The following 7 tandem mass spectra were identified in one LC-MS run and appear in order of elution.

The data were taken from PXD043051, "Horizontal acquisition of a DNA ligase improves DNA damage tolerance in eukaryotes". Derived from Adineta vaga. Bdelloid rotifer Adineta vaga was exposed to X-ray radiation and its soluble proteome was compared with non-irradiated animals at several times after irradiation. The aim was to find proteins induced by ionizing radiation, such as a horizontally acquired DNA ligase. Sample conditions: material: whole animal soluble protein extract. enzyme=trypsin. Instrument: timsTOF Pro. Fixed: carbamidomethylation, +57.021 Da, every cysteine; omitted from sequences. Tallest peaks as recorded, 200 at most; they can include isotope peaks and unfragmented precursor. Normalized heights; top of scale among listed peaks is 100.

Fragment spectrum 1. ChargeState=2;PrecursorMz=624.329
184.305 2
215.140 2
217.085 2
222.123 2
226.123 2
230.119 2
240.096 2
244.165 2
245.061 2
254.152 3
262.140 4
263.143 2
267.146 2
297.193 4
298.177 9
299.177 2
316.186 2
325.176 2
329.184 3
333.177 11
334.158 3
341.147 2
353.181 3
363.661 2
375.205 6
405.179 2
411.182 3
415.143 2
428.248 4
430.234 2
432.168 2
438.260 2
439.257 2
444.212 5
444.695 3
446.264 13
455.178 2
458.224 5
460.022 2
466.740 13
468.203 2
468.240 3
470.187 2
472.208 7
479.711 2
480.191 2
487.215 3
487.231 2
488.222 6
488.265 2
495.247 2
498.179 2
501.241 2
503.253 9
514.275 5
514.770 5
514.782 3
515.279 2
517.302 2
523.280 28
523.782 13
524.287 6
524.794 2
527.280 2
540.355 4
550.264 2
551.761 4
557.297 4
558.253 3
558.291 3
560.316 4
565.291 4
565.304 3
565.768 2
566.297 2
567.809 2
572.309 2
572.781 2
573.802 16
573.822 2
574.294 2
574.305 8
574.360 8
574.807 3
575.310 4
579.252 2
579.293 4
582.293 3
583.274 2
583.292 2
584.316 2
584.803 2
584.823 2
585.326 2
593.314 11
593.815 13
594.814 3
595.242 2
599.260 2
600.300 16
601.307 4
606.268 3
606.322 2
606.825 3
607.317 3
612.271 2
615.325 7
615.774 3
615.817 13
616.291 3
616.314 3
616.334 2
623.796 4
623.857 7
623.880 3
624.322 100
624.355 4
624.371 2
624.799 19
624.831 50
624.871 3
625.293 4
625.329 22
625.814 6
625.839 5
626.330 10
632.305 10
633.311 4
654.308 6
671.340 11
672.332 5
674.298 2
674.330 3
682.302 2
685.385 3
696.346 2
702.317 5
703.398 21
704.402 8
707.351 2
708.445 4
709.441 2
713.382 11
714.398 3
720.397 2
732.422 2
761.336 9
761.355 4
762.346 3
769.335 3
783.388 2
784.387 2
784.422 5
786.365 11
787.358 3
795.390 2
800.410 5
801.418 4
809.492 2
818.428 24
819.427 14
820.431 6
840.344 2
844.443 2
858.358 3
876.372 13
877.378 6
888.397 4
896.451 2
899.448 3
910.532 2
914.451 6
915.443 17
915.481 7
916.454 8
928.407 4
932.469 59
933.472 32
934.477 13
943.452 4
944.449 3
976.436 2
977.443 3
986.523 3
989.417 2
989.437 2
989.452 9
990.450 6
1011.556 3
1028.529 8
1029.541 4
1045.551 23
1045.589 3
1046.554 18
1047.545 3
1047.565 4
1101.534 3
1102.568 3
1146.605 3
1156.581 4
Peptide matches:
1) TTINDEKLADK 0.99
Explained intensity: 42%
Bond coverage: 10 of 10
What each peak is: 215.140 = int TI, 262.140 = y2, 298.177 = b3-H2O, 299.177 = b3-H2O isotope, 316.186 = b3, 329.184 = int TIN, 333.177 = y3, 428.248 = y4-H2O, 430.234 = b4, 444.212 = int TIND, 446.264 = y4, 458.224 = y8-NH3++, 466.740 = y8++, 472.208 = int INDE, 487.215 = int NDEK, 514.275 = y9-H2O++, 514.770 = y9-NH3++, 523.280 = y9++, 523.782 = y9++ isotope, 524.287 = y9++ 2nd isotope, 524.794 = y9++ 3rd isotope, 565.291 = y10-NH3++, 573.802 = y10++, 574.305 = y10++ isotope, 574.360 = y5, 574.807 = y10++ 2nd isotope, 615.325 = precursor-H2O++, 615.817 = precursor-NH3++, 616.314 = precursor-NH3++ isotope, 674.298 = b6, 685.385 = y6-H2O, 703.398 = y6, 704.402 = y6 isotope, 784.387 = b7-H2O, 800.410 = y7-H2O, 801.418 = y7-H2O isotope, 818.428 = y7, 819.427 = y7 isotope, 820.431 = y7 2nd isotope, 914.451 = y8-H2O, 915.443 = y8-NH3, 915.481 = b8, 916.454 = y8-NH3 isotope, 932.469 = y8, 933.472 = y8 isotope, 934.477 = y8 2nd isotope, 986.523 = b9, 1028.529 = y9-NH3, 1029.541 = y9-NH3 isotope, 1045.551 = y9, 1046.554 = y9 isotope, 1047.565 = y9 2nd isotope, 1101.534 = b10, 1146.605 = y10

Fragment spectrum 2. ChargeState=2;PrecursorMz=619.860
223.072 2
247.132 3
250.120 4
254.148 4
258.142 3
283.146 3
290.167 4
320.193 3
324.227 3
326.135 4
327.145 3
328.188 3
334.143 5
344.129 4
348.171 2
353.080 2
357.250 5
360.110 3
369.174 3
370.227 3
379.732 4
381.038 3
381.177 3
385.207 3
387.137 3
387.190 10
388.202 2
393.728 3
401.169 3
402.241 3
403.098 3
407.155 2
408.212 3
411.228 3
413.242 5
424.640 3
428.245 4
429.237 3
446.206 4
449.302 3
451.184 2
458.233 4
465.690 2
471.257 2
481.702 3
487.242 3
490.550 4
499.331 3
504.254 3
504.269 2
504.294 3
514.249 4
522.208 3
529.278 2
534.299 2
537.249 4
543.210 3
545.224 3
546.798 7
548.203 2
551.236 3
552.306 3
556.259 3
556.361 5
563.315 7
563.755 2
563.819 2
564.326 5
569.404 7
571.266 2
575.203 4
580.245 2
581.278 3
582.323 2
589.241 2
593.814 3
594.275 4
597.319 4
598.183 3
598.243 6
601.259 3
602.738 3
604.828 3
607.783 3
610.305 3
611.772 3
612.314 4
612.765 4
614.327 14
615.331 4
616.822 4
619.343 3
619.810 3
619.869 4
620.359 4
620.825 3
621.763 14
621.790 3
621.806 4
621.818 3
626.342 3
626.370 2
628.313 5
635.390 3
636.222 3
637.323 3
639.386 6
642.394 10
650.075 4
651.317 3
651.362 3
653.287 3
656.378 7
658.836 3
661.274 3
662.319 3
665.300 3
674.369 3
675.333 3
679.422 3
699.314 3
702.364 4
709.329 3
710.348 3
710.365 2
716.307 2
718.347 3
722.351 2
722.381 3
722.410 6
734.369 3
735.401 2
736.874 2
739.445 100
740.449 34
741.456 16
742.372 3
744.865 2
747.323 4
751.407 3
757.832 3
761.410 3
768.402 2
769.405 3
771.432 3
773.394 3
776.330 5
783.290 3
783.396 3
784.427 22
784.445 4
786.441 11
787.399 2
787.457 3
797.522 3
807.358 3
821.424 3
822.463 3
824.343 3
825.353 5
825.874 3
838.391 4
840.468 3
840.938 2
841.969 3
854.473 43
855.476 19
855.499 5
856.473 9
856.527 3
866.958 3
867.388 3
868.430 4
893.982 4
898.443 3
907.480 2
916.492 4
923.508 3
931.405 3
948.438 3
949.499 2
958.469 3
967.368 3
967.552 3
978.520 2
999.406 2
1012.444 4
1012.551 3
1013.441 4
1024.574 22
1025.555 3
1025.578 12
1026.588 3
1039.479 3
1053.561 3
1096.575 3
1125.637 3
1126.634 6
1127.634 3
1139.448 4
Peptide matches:
1) ITGLDPSGPLLR 0.90
Explained intensity: 33%
Bond coverage: 6 of 11
What each peak is: 254.148 = b3-H2O, 324.227 = int PLL, 370.227 = y7++, 387.190 = int TGLD, 563.315 = y11++, 563.819 = y11++ isotope, 597.319 = b6, 642.394 = y6, 722.410 = y7-NH3, 739.445 = y7, 740.449 = y7 isotope, 741.456 = y7 2nd isotope, 854.473 = y8, 855.476 = y8 isotope, 856.473 = y8 2nd isotope, 967.552 = y9, 1024.574 = y10, 1025.578 = y10 isotope, 1026.588 = y10 2nd isotope, 1125.637 = y11

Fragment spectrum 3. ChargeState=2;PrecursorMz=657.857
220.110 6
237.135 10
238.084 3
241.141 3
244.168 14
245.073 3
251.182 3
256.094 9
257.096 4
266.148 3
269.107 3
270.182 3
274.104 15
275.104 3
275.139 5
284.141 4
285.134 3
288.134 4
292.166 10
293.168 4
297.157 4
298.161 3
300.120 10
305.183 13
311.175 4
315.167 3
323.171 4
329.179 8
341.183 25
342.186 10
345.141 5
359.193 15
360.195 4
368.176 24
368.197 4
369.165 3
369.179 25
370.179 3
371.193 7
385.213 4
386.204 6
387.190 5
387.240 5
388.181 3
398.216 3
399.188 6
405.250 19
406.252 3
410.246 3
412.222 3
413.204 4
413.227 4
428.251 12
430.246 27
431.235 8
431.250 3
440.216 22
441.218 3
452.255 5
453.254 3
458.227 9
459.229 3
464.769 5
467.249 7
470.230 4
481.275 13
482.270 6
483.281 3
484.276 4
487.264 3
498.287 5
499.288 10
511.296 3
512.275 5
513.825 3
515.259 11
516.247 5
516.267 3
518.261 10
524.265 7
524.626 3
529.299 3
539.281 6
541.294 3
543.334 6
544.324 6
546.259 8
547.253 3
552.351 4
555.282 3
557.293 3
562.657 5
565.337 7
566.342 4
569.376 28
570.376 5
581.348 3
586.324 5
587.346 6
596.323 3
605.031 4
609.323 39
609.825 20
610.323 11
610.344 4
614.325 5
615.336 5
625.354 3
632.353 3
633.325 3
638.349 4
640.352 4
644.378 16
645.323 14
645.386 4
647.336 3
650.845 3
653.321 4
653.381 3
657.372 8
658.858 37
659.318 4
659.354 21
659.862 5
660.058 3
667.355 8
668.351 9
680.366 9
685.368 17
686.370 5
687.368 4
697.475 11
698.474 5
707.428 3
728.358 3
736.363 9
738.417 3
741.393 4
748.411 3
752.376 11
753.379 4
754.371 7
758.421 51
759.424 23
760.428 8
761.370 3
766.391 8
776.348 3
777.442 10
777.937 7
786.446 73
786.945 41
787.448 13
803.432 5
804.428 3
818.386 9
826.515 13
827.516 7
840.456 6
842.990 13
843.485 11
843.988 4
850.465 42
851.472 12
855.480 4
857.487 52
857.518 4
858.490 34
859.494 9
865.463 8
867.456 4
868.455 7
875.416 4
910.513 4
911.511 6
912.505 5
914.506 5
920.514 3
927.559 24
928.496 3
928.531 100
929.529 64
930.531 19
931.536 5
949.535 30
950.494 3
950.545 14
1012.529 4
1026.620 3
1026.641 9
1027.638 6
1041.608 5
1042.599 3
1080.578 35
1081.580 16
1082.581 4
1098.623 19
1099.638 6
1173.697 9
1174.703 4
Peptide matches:
1) ESGIAVNTLWPK 0.99
Explained intensity: 36%
Bond coverage: 9 of 11
What each peak is: 244.168 = y2, 256.094 = b3-H2O, 274.104 = b3, 297.157 = int VNT-H2O, 315.167 = int VNT, 359.193 = a4, 360.195 = a4 isotope, 369.179 = b4-H2O, 370.179 = b4-H2O isotope, 371.193 = y6-NH3++, 386.204 = int AVNT, 387.190 = b4, 413.227 = y3-NH3, 428.251 = int VNTL, 430.246 = y3, 431.250 = y3 isotope, 440.216 = b5-H2O, 441.218 = b5-H2O isotope, 458.227 = b5, 459.229 = b5 isotope, 464.769 = y8++, 515.259 = int NTLW, 516.267 = int NTLW isotope, 529.299 = a6, 539.281 = b6-H2O, 543.334 = y4, 557.293 = b6, 644.378 = y5, 645.386 = y5 isotope, 653.321 = b7-H2O, 741.393 = y6-NH3, 754.371 = b8-H2O, 758.421 = y6, 759.424 = y6 isotope, 760.428 = y6 2nd isotope, 840.456 = y7-NH3, 857.487 = y7, 858.490 = y7 isotope, 859.494 = y7 2nd isotope, 867.456 = b9-H2O, 868.455 = b9-NH3, 910.513 = y8-H2O, 911.511 = y8-NH3, 928.531 = y8, 929.529 = y8 isotope, 930.531 = y8 2nd isotope, 931.536 = y8 3rd isotope, 1041.608 = y9, 1098.623 = y10
Probably co-isolated: VHMVGIDIFTGK [z=2] - 237.135 = b2, 305.183 = y3, 368.176 = b3, 452.255 = y4, 524.265 = b5, 565.337 = y5, 680.366 = y6, 752.376 = b7, 850.465 = y8, 865.463 = b8, 949.535 = y9, 1012.529 = b9, 1080.578 = y10

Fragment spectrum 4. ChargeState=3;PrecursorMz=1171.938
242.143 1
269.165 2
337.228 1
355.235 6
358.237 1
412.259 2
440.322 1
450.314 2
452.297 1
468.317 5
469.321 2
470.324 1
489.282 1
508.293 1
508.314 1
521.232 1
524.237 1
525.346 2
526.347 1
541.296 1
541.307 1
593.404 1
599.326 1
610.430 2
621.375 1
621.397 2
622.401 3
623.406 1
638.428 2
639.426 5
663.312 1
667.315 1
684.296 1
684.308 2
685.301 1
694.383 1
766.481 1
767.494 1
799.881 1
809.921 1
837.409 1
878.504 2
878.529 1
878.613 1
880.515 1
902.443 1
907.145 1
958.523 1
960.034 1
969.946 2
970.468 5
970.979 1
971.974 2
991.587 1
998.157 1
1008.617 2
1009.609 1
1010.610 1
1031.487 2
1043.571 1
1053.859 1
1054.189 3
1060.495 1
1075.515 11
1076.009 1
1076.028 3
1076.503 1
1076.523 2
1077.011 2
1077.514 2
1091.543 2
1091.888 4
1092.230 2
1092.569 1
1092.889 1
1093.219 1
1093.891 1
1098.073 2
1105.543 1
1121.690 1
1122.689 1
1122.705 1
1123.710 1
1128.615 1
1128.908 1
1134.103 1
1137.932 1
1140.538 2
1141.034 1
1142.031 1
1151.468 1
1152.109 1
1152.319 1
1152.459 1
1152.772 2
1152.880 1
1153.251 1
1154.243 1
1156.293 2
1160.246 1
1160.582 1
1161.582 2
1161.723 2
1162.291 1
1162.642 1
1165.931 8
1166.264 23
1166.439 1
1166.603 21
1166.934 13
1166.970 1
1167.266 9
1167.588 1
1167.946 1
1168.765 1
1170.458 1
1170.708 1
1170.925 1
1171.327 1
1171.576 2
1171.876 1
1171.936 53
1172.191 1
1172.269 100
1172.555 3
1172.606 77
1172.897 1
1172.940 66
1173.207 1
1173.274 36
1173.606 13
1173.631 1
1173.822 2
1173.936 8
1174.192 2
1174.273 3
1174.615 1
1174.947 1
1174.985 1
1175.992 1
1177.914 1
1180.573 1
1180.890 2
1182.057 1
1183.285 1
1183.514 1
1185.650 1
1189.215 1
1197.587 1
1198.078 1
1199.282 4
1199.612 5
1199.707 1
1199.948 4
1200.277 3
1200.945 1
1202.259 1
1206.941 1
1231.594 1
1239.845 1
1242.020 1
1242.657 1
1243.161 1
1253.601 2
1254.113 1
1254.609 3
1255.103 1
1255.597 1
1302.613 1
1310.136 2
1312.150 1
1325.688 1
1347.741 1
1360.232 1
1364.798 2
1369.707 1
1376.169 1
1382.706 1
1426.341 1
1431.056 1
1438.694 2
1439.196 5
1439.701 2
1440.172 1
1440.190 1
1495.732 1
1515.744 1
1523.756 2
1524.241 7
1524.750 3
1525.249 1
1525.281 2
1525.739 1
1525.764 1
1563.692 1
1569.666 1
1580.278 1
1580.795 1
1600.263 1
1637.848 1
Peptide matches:
1) QILLGIQELLNEPNPKDPAQAEAYAIYMQDK 0.90
Explained intensity: 63%
Bond coverage: 14 of 30
What each peak is: 337.228 = b3-H2O, 355.235 = b3, 440.322 = a4, 450.314 = b4-H2O, 468.317 = b4, 469.321 = b4 isotope, 508.314 = b5-NH3, 521.232 = y4, 525.346 = b5, 526.347 = b5 isotope, 610.430 = a6, 621.397 = b6-NH3, 638.428 = b6, 684.308 = y5, 766.481 = b7, 799.881 = y14++, 878.504 = b8-NH3, 958.523 = b17++, 991.587 = b9-NH3, 1008.617 = b9, 1031.487 = y8, 1053.859 = y28+++, 1054.189 = y28+++ isotope, 1075.515 = y19++, 1076.009 = y19++ isotope, 1076.503 = y19++ 2nd isotope, 1077.011 = y19++ 3rd isotope, 1098.073 = b20-NH3++, 1121.690 = b10, 1122.689 = b10 isotope, 1165.931 = precursor-H2O+++, 1166.264 = precursor-NH3+++, 1166.603 = precursor-NH3+++ isotope, 1166.934 = precursor-NH3+++ 2nd isotope, 1167.266 = precursor-NH3+++ 3rd isotope, 1171.936 = precursor+++, 1172.269 = precursor+++ isotope, 1172.606 = precursor+++ 2nd isotope, 1172.940 = precursor+++ 3rd isotope, 1253.601 = y22++, 1254.113 = y22++ isotope, 1254.609 = y22++ 2nd isotope, 1255.103 = y22++ 3rd isotope, 1302.613 = y11, 1310.136 = y23++, 1347.741 = b12-NH3, 1364.798 = b12, 1438.694 = y25++, 1439.196 = y25++ isotope, 1439.701 = y25++ 2nd isotope, 1523.756 = y27++, 1580.278 = y28++

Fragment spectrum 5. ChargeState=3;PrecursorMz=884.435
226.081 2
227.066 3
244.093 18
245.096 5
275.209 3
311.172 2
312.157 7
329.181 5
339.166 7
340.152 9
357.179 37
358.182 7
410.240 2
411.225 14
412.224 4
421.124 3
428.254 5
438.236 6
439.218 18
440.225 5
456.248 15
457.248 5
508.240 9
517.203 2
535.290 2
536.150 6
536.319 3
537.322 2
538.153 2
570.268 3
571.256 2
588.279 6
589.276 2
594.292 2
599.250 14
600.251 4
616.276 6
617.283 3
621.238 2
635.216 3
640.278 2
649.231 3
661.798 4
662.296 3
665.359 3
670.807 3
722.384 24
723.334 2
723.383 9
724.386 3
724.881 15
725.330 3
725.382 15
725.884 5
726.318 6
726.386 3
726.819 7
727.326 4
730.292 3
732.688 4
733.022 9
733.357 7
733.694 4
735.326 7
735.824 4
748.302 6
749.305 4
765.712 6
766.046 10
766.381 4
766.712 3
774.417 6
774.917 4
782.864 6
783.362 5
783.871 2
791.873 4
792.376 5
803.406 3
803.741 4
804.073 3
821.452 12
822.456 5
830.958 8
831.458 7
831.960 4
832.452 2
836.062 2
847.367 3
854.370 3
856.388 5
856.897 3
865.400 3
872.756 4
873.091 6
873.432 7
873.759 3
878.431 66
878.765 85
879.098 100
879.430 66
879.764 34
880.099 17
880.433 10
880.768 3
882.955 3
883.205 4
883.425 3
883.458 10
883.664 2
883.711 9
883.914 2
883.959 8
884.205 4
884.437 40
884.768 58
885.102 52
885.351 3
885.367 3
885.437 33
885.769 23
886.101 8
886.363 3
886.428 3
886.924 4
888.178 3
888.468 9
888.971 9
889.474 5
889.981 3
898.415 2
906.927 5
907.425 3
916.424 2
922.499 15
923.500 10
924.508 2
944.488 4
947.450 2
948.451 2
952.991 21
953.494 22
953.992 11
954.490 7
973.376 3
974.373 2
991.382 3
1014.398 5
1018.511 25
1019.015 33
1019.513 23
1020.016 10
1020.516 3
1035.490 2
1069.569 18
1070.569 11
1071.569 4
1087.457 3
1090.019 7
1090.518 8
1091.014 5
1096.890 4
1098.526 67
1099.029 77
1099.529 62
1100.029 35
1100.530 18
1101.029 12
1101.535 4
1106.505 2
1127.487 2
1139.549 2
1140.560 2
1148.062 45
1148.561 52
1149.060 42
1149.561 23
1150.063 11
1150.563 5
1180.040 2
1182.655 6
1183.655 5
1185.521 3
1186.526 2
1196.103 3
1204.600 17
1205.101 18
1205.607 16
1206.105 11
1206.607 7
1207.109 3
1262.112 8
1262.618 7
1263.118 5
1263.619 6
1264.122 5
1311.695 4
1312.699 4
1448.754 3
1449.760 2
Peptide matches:
1) QDIICMEDLVHEVFTVGENFKK 0.90
Explained intensity: 50%
Bond coverage: 10 of 21
What each peak is: 226.081 = b2-H2O, 227.066 = b2-NH3, 244.093 = b2, 245.096 = b2 isotope, 275.209 = y2, 329.181 = a3, 339.166 = b3-H2O, 340.152 = b3-NH3, 357.179 = b3, 358.182 = b3 isotope, 411.225 = y7++, 421.124 = int CME, 535.290 = y9++, 536.150 = int CMED, 536.319 = y4, 665.359 = y5, 722.384 = y6, 723.383 = y6 isotope, 724.386 = y6 2nd isotope, 765.712 = y19+++, 766.046 = y19+++ isotope, 766.381 = y19+++ 2nd isotope, 766.712 = y19+++ 3rd isotope, 782.864 = b13-H2O++, 783.362 = b13-H2O++ isotope, 791.873 = b13++, 792.376 = b13++ isotope, 803.406 = y20+++, 803.741 = y20+++ isotope, 804.073 = y20+++ 2nd isotope, 821.452 = y7, 822.456 = y7 isotope, 856.388 = b14-H2O++, 856.897 = b14-H2O++ isotope, 865.400 = b14++, 878.431 = precursor-H2O+++, 878.765 = precursor-H2O+++ isotope, 879.098 = precursor-H2O+++ 2nd isotope, 879.430 = precursor-H2O+++ 3rd isotope, 884.437 = precursor+++, 884.768 = precursor+++ isotope, 885.102 = precursor+++ 2nd isotope, 885.437 = precursor+++ 3rd isotope, 906.927 = b15-H2O++, 907.425 = b15-H2O++ isotope, 922.499 = y8, 923.500 = y8 isotope, 924.508 = y8 2nd isotope, 1069.569 = y9, 1070.569 = y9 isotope, 1071.569 = y9 2nd isotope, 1106.505 = b19-H2O++, 1139.549 = y19-NH3++, 1148.062 = y19++, 1148.561 = y19++ isotope, 1149.060 = y19++ 2nd isotope, 1149.561 = y19++ 3rd isotope, 1180.040 = b20-H2O++, 1196.103 = y20-NH3++, 1204.600 = y20++, 1205.101 = y20++ isotope, 1205.607 = y20++ 2nd isotope, 1206.105 = y20++ 3rd isotope, 1262.112 = y21++, 1262.618 = y21++ isotope, 1263.118 = y21++ 2nd isotope, 1263.619 = y21++ 3rd isotope

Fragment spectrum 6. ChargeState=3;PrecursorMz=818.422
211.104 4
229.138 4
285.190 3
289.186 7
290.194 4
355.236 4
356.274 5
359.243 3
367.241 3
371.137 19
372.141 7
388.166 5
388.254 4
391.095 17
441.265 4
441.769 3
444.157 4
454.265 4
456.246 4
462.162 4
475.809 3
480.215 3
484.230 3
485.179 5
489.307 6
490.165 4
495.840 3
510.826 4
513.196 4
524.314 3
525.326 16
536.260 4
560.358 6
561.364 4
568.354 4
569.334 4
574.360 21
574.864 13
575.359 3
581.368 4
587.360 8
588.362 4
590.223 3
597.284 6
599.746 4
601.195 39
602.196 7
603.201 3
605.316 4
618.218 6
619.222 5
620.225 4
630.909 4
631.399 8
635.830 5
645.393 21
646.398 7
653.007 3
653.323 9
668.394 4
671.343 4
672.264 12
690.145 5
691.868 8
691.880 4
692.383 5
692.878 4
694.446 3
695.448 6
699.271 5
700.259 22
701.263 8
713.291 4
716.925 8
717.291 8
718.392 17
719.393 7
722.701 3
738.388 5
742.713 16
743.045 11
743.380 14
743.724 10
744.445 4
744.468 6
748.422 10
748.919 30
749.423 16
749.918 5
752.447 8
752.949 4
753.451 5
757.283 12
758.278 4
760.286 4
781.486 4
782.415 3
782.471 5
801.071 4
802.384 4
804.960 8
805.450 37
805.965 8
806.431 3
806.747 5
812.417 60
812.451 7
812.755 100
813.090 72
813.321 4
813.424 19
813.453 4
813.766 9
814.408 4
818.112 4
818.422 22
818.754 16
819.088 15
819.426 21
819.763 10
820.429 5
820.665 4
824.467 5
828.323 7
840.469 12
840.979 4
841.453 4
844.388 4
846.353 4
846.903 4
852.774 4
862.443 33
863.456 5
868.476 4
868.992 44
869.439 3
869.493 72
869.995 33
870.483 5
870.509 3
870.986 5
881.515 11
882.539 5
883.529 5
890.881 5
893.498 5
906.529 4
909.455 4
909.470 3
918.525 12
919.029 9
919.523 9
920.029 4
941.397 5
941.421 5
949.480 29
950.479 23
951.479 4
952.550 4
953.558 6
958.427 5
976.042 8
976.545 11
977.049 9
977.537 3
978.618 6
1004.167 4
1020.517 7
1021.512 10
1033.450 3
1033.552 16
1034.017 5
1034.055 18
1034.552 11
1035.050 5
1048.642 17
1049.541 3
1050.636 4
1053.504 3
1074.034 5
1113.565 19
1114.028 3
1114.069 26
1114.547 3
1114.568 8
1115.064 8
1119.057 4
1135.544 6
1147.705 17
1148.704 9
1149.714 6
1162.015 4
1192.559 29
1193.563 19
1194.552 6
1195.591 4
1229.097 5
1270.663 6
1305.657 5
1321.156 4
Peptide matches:
1) QICDDVGAVLLADMAHVSGLVAAK 0.90
Explained intensity: 23%
Bond coverage: 8 of 23
What each peak is: 289.186 = y3, 388.254 = y4, 441.265 = y9++, 441.769 = y9++ isotope, 645.393 = y7, 646.398 = y7 isotope, 691.868 = y14++, 713.291 = b6-H2O, 744.468 = y8, 748.422 = y15++, 812.417 = precursor-H2O+++, 812.755 = precursor-NH3+++, 813.090 = precursor-NH3+++ isotope, 813.424 = precursor-NH3+++ 2nd isotope, 818.422 = precursor+++, 818.754 = precursor+++ isotope, 819.088 = precursor+++ 2nd isotope, 819.426 = precursor+++ 3rd isotope, 824.467 = y17-H2O++, 846.903 = b16-NH3++, 881.515 = y9, 941.397 = b9-NH3, 952.550 = y10, 958.427 = b9, 1053.504 = b10-H2O, 1074.034 = b21-H2O++
Probably co-isolated: IKLPLESPVAVIGDASGSMEVAIR [z=3] - 694.446 = b6, 718.392 = y6, 862.443 = y8, 949.480 = y9, 1020.517 = y10, 1048.642 = b10, 1135.544 = y11, 1147.705 = b11, 1192.559 = y12

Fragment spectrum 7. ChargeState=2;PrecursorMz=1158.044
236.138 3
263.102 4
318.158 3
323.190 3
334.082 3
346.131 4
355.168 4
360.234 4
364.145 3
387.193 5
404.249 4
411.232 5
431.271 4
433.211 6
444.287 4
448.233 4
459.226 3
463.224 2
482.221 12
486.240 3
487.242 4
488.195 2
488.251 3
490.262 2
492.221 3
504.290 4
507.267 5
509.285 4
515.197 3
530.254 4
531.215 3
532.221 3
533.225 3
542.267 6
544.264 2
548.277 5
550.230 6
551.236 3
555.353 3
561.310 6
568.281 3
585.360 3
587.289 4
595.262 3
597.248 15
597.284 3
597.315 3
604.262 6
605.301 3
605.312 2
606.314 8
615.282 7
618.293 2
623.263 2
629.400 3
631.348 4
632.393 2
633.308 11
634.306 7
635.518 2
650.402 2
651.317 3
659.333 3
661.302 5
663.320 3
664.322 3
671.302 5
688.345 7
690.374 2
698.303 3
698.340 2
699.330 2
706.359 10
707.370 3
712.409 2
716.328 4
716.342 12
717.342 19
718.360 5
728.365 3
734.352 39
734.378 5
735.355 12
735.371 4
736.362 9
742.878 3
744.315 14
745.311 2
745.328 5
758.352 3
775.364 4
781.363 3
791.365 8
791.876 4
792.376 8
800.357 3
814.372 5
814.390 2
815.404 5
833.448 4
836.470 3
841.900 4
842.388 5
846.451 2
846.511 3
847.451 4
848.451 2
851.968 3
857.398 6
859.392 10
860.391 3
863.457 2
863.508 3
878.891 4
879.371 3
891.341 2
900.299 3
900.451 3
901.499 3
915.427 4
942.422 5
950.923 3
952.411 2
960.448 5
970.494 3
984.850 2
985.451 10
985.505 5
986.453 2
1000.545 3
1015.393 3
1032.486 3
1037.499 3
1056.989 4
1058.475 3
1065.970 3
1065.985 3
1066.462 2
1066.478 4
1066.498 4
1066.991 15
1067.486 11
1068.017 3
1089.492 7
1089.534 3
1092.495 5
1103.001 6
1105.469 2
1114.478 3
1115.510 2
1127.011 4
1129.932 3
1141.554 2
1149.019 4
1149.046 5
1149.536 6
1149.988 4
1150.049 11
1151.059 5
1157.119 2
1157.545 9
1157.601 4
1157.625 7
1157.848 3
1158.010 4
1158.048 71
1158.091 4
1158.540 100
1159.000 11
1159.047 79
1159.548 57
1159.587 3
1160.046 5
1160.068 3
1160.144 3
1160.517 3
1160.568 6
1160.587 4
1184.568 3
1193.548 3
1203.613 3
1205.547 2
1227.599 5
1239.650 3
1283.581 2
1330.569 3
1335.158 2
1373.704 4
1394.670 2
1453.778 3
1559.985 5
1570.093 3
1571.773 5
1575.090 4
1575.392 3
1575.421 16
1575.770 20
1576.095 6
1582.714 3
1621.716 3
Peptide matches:
1) LAWDFTPEQLEQLFDCFR 0.99
Explained intensity: 45%
Bond coverage: 11 of 17
What each peak is: 482.221 = y3, 486.240 = b4, 550.230 = int WDFT, 551.236 = int WDFT isotope, 597.248 = y4, 605.301 = y9-H2O++, 605.312 = a5, 615.282 = b5-H2O, 633.308 = b5, 634.306 = b5 isotope, 706.359 = a6, 716.342 = b6-H2O, 734.352 = b6, 735.355 = b6 isotope, 736.362 = b6 2nd isotope, 744.315 = y5, 745.311 = y5 isotope, 791.365 = y12++, 841.900 = y13++, 857.398 = y6, 915.427 = y14++, 942.422 = b8-H2O, 960.448 = b8, 985.451 = y7, 986.453 = y7 isotope, 1056.989 = y16-H2O++, 1065.985 = y16++, 1066.478 = y16++ isotope, 1092.495 = y17-H2O++, 1149.046 = precursor-H2O++, 1158.048 = precursor++, 1158.540 = precursor++ isotope, 1159.047 = precursor++ 2nd isotope, 1159.548 = precursor++ 3rd isotope, 1184.568 = b10-NH3, 1227.599 = y9, 1571.773 = b13